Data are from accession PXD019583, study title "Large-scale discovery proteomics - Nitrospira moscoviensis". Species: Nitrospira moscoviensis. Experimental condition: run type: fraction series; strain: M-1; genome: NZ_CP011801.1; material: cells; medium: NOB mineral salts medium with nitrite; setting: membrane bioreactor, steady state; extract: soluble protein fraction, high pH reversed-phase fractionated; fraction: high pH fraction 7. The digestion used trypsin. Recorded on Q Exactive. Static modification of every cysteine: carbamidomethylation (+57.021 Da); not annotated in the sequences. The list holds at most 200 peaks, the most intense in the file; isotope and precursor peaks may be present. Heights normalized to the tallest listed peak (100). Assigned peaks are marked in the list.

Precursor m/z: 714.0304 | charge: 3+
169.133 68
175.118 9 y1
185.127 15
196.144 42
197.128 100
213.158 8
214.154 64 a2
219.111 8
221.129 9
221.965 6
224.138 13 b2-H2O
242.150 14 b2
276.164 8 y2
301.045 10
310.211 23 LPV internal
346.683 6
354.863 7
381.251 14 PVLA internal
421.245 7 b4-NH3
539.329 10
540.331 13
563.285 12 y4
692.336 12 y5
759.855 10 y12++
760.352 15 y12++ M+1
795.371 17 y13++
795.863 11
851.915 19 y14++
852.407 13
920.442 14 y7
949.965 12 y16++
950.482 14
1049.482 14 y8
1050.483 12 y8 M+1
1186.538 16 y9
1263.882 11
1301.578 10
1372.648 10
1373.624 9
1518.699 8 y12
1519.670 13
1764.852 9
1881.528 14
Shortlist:
1. QLPVLAFANHEEVETWTR, probability 0.99
Mods: none | Chemical formula: C97H146N26O29 | Calculated mass: 2139.0749 Da | Mass error: -2.6 ppm | Bond coverage: 11 of 17 | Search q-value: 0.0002 | Protein match: Response regulatory domain-containing protein (NITMOv2_0945, A0A0K2G929) | Protein's organism: Nitrospira moscoviensis | Stretches of unproven order: Q1-L2, P3-V4, F7-N9, E12-V13, T15-W16